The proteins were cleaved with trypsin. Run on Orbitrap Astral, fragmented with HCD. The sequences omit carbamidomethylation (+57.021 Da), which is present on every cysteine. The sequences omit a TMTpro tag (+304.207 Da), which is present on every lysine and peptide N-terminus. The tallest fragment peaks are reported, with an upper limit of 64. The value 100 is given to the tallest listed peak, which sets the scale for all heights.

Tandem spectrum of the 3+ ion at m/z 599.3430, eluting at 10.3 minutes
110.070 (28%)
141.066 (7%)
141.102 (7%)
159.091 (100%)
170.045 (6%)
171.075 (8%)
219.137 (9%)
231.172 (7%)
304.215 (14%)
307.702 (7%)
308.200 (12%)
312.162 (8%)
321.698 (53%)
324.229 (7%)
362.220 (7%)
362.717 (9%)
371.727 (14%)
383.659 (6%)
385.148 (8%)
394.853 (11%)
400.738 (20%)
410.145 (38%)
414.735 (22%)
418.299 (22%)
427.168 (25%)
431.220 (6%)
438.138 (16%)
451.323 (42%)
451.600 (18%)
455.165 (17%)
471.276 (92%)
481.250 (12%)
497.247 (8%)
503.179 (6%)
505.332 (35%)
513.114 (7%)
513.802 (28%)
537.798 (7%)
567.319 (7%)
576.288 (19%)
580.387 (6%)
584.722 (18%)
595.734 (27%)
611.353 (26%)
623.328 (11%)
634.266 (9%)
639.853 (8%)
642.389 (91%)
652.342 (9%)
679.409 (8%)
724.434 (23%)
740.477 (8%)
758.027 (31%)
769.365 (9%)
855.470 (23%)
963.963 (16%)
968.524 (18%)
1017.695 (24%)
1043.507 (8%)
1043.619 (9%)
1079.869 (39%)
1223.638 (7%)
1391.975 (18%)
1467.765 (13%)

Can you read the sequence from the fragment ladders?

Neutral mass 1795.007 Da (precursor m/z 599.3430, 3+).

The y series goes from the C-terminus, and its starting value is water plus a proton (19.018):
y1 451.323: +432.305 = K(+304.21)
y2 611.353: +160.030 = C(+57.02)
y3 724.434: +113.081 = L/I
y4 855.470: +131.036 = M
MH+ minus the last y ion: 940.54 = an open gap

b series from the N-terminal end, starting value H+ (1.007):
b1 418.299: +417.292 = L/I with the terminal +304.21
b2 505.332: +87.033 = S
b3 642.389: +137.057 = H

Given the precursor mass, the b ion at 642.389 and the y ion at 855.470 break bonds that are 299.16 apart: a gap consistent with L/I + W

Combined: LSH<gap 299.16>MLCK. These steps give only the mass of each gap. L = Leu or Ile.

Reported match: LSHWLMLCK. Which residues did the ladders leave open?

The gap of 299.16 is WL, calculated 299.163.
The peptide's calculated mass is 1795.013 Da.

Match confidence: firm
Peaks accounted for: y1 (451.32), y2 (611.35), y3 (724.43), y3²⁺ (362.72), y4 (855.47), b1 (418.30), b2 (505.33), b3 (642.39), b3²⁺ (321.70), b4²⁺ (414.74), b5²⁺ (471.28), imm. H (110.07), imm. W (159.09)